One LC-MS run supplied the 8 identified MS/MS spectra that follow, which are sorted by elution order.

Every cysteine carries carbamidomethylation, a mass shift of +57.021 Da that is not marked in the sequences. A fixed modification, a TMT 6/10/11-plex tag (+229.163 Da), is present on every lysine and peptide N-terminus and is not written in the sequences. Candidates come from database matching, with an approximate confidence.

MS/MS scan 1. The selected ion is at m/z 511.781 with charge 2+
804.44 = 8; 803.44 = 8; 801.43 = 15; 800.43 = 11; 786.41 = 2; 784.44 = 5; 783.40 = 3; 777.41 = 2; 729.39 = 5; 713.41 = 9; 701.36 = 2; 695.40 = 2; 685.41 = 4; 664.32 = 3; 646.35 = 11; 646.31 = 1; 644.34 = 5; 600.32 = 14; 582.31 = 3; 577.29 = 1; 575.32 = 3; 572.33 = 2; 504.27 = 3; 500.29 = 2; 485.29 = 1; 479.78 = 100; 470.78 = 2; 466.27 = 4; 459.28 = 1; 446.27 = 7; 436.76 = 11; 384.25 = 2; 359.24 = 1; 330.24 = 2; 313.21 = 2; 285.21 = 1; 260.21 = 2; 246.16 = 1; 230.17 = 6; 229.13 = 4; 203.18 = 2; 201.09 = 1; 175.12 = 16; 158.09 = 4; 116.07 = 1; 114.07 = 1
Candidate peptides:
  M[Oxidation]AESLAR, 0.99
Fragment assignments: 479.78 (p-CH4SO^2+); 175.12 (y1); 600.32 (b4-CH4SO); 646.35 (y6); 713.41 (b5-CH4SO); 446.27 (y4); 230.17 (tag ion); 784.44 (b6-CH4SO); 229.13 (y2-NH3); 158.09 (y1-NH3); 664.32 (b4); 575.32 (y5); 384.25 (b2-CH4SO); 777.41 (b5); 577.29 (b3); 246.16 (y2); 359.24 (y3); 646.31 (b4-H2O)

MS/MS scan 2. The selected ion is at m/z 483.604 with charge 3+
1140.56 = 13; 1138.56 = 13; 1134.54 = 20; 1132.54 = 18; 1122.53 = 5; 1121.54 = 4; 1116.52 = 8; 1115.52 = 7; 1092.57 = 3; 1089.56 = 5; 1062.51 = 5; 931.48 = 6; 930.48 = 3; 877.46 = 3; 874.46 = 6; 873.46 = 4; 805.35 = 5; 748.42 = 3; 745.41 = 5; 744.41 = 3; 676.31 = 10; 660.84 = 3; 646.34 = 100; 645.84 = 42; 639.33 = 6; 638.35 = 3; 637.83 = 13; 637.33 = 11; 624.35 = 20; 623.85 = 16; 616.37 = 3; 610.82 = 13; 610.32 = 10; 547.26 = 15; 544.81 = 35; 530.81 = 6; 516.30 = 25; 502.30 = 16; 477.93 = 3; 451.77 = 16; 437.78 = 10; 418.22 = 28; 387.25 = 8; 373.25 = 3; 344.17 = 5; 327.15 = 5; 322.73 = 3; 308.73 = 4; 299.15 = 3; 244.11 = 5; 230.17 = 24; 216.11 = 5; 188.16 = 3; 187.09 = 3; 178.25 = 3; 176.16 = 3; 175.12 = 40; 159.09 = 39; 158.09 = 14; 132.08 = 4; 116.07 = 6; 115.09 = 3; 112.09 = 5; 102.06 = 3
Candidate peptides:
  GKEEEGWR, 0.99
Fragment assignments: 175.12 (y1); 159.09 (Imm-W); 544.81 (b6^2+); 418.22 (y3); 516.30 (b5^2+); 230.17 (tag ion); 451.77 (b4^2+); 547.26 (y4); 158.09 (y1-NH3); 676.31 (y5); 387.25 (b3^2+); 805.35 (y6); 344.17 (y2-NH3); 112.09 (Imm-R-NH3); 102.06 (Imm-E); 322.73 (b2^2+)

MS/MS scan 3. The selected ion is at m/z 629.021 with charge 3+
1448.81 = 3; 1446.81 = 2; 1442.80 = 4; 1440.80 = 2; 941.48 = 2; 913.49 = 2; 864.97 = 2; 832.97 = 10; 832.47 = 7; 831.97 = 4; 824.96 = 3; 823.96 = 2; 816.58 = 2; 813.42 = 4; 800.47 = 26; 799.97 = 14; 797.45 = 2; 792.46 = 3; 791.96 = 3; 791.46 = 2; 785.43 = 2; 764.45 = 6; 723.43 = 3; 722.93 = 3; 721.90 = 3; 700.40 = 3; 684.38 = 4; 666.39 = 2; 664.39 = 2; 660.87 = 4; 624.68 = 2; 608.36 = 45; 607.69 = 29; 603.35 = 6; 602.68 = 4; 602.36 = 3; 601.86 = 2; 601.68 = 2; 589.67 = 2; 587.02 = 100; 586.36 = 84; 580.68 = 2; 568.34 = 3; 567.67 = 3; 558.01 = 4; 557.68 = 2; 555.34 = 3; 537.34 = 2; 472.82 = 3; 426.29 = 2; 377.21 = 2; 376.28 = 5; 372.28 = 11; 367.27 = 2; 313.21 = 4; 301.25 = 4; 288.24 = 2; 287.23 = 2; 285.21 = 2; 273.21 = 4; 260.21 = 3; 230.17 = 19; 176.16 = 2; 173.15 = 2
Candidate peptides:
  M[Oxidation]IEEEQM[Oxidation]KK, 0.90
Fragment assignments: 607.69 (p-CH4SO^3+); 230.17 (tag ion); 376.28 (y1); 684.38 (b4-CH4SO); 813.42 (b5-CH4SO); 555.34 (b3-CH4SO); 941.48 (b6-CH4SO); 426.29 (b2-CH4SO); 367.27 (y2^2+); 377.21 (b1); 816.58 (y3-CH4SO)

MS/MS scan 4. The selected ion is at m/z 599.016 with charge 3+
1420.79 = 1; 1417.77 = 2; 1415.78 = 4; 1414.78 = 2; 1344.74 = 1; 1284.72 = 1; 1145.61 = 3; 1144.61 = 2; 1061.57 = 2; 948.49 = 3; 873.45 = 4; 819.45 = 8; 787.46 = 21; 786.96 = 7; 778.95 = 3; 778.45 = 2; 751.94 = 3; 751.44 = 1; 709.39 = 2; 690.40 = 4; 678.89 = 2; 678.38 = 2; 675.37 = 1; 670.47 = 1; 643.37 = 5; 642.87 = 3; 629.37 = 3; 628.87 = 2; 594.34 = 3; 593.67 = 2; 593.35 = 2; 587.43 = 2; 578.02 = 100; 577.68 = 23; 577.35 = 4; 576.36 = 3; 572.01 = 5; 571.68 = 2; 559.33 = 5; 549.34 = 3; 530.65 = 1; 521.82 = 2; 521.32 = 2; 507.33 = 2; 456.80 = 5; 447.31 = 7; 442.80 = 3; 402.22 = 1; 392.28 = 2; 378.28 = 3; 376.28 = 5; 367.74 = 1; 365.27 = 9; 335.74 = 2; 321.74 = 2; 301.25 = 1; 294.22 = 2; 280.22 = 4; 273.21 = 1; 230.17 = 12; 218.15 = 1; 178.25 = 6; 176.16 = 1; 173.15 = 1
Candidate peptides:
  KM[Oxidation]IEENEAK, 0.90
Fragment assignments: 577.68 (p-CH4SO^3+); 230.17 (tag ion); 819.45 (y5); 447.31 (y2); 376.28 (y1); 559.33 (y3-NH3); 690.40 (y4); 576.36 (y3); 948.49 (y6); 1145.61 (y8-CH4SO isotope); 294.22 (b1^2+); 587.43 (b1); 1144.61 (y8-CH4SO); 1061.57 (y7); 367.74 (b2^2+); 1284.72 (b7-CH4SO); 670.47 (b2-CH4SO)

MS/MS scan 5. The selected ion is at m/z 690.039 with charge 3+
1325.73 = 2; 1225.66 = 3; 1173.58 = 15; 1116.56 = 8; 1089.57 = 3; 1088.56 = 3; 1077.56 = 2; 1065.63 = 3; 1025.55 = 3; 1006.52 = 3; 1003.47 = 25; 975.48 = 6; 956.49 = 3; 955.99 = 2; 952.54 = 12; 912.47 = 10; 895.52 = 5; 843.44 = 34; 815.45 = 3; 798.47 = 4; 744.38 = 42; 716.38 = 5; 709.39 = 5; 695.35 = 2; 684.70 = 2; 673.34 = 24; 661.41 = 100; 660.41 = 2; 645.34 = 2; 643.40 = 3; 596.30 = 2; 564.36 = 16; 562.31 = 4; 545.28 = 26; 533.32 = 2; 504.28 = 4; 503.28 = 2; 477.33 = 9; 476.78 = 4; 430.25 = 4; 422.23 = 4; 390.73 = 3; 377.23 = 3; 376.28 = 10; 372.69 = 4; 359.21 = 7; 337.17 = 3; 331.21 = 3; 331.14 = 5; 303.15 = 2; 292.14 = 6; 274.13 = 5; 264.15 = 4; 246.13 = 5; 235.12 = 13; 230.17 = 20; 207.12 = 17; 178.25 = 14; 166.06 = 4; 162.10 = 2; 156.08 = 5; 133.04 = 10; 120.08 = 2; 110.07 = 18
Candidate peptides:
  EADQAVCIGPHPSTK, 0.99
Fragment assignments: 661.41 (y4); 744.38 (b5); 843.44 (b6); 545.28 (b3); 1003.47 (b7); 673.34 (b4); 230.17 (tag ion); 110.07 (Imm-H); 207.12 (int PH-CO); 564.36 (y3); 1173.58 (b9); 235.12 (int PH); 952.54 (y7); 376.28 (y1); 133.04 (Imm-C(cam)); 477.33 (y2); 1116.56 (b8); 359.21 (b1); 975.48 (a7); 292.14 (int GPH); 716.38 (a5); 895.52 (y6); 331.14 (int AVC); 430.25 (b2); 798.47 (y5); 476.78 (y7^2+); 815.45 (a6); 643.40 (y4-H2O); 331.21 (y4^2+); 390.73 (y5-H2O^2+); 1065.63 (y8); 1225.66 (y9); 1089.57 (a8 isotope); 1088.56 (a8); 645.34 (a4); 533.32 (y8^2+); 695.35 (b11-H2O^2+)

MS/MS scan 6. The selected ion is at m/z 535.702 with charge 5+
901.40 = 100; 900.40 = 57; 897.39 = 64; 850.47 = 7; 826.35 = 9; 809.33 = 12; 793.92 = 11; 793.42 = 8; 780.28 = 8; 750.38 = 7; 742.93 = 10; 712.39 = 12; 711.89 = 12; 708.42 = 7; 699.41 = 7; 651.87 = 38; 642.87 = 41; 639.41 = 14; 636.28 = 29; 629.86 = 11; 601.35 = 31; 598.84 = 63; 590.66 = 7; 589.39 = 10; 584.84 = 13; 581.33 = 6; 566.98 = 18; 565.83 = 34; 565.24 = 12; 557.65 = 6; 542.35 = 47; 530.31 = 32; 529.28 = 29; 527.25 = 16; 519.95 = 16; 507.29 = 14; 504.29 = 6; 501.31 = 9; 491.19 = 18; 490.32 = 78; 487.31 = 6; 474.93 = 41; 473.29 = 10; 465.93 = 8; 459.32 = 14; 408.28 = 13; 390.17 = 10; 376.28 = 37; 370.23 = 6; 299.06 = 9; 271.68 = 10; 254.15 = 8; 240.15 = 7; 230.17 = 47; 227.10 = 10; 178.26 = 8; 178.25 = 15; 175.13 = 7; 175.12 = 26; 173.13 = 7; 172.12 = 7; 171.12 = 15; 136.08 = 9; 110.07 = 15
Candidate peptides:
  EIDKDHPEYLAGTGTVNK, 0.99
Fragment assignments: 490.32 (y2); 598.84 (b6^2+); 230.17 (tag ion); 474.93 (b8^3+); 376.28 (y1); 530.31 (b5^2+); 529.28 (b9^3+); 566.98 (b10^3+); 110.07 (Imm-H); 712.39 (b8^2+ isotope); 711.89 (b8^2+); 793.92 (b9^2+ isotope); 589.39 (y3); 390.17 (int PEY); 473.29 (y2-NH3); 136.08 (Imm-Y); 793.42 (b9^2+); 590.66 (b11^3+)

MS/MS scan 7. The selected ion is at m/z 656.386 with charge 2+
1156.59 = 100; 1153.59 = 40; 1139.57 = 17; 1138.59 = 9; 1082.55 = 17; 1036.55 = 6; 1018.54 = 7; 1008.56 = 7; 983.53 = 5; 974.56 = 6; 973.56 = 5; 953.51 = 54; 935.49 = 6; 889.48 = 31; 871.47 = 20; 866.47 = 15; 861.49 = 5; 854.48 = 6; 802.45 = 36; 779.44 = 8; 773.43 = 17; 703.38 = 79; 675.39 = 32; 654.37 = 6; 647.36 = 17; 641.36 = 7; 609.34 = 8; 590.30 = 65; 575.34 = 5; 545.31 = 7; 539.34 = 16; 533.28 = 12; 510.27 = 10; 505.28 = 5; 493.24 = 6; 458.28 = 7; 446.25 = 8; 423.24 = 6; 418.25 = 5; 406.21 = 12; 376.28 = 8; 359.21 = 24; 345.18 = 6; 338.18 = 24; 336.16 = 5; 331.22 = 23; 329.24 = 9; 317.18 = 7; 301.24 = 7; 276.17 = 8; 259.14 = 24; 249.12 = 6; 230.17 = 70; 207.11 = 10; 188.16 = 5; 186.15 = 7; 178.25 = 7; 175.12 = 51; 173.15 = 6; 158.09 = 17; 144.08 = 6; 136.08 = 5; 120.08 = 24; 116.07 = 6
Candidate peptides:
  VESIDYK, 0.90
Fragment assignments: 230.17 (tag ion); 773.43 (b5); 539.34 (y2); 329.24 (b1); 376.28 (y1); 301.24 (a1); 458.28 (b2); 545.31 (b3); 854.48 (y5); 654.37 (y3); 136.08 (Imm-Y); 983.53 (y6)

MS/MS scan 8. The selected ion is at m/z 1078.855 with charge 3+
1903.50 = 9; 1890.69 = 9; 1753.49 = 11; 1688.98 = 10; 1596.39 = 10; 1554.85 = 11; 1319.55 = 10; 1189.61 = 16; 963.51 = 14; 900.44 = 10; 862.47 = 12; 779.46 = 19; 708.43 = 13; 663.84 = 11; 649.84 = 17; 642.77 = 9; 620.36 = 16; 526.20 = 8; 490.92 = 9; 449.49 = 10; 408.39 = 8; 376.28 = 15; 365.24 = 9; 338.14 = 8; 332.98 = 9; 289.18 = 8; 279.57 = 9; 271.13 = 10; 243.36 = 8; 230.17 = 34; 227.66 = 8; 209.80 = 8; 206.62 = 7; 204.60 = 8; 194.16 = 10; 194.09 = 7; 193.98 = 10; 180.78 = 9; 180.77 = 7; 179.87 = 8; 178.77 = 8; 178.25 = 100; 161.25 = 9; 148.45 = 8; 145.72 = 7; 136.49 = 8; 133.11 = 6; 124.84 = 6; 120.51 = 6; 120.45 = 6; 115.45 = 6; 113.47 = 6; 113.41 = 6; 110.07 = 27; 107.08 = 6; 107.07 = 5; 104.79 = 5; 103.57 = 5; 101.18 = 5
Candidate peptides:
  YLNQNTPEHLAAHCM[Oxidation]EDADANFAK, 0.90
Fragment assignments: 230.17 (tag ion); 110.07 (Imm-H); 779.46 (y5); 620.36 (b3); 1189.61 (b8); 376.28 (y1); 963.51 (b6); 708.43 (y4); 862.47 (b5); 663.84 (b9^2+); 365.24 (a1); 289.18 (y3-NH3^2+)

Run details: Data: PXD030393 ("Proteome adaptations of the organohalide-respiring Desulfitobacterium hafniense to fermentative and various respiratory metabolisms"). In terms of species, the sample is from Desulfitobacterium hafniense DCB-2. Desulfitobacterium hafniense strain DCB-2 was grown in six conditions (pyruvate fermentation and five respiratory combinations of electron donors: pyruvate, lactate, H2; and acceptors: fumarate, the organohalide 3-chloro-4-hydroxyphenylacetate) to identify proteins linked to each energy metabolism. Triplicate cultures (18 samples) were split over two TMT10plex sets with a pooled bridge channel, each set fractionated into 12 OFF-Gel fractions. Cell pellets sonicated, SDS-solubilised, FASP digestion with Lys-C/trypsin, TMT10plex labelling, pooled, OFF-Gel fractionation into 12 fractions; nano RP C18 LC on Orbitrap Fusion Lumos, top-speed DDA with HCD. Conditions of this sample: strain: DCB-2; material: cells; extract: OFF-Gel peptide fraction; fraction: 03. For digestion, trypsin was used. Run on Orbitrap Fusion Lumos, fragmented with HCD.